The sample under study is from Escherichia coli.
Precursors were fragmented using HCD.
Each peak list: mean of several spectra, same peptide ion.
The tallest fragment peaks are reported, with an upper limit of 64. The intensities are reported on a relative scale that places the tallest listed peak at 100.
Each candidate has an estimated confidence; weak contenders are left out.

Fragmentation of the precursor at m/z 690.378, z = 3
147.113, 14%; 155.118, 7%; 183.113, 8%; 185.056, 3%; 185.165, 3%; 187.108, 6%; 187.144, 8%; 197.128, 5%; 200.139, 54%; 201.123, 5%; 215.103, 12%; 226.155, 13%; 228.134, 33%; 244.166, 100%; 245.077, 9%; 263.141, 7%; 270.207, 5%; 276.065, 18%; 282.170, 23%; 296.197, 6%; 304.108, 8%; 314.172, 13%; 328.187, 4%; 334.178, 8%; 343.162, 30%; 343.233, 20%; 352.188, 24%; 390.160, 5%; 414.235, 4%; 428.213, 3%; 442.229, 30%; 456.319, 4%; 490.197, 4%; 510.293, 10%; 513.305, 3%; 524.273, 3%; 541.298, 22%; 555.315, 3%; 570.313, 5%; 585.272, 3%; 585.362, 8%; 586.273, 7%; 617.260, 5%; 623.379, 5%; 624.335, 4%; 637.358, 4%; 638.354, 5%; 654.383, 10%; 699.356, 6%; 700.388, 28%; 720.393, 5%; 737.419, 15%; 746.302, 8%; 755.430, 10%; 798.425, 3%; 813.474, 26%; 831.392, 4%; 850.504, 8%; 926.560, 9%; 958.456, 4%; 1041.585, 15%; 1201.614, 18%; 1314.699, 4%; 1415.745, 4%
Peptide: NIDVVLTIC(cam)DLLDEIVPK, 99%
Mods: carbamidomethylation on C9; Formula: C92H157N21O30S; Monoisotopic mass: 2068.1126 Da; Intensity explained: 73%; Cleavages seen: 16 of 17; Protein: dTDP-glucose 4,6-dehydratase 1 (rfbB, P37759); Residues: 266-283
What each peak is: 147.113 -> y1 | 187.108 -> int(DV-CO) | 197.128 -> int(VP) | 200.139 -> a2 | 215.103 -> int(DV) | 226.155 -> y2-H2O | 228.134 -> b2 | 244.166 -> y2 | 245.077 -> int(DE) | 276.065 -> int(C(cam)D) | 314.172 -> int(DVV) | 328.187 -> int(IDV) | 343.162 -> b3 | 343.233 -> y3 | 414.235 -> a4 | 442.229 -> b4 | 456.319 -> y4 | 490.197 -> int(TIC(cam)D) | 513.305 -> a5 | 524.273 -> b5-NH3 | 541.298 -> b5 | 585.362 -> y5 | 637.358 -> b6-NH3 | 654.383 -> b6 | 700.388 -> y6 | 737.419 -> b7-H2O | 755.430 -> b7 | 813.474 -> y7 | 850.504 -> b8-H2O | 926.560 -> y8 | 1041.585 -> y9 | 1201.614 -> y10 | 1314.699 -> y11 | 1415.745 -> y12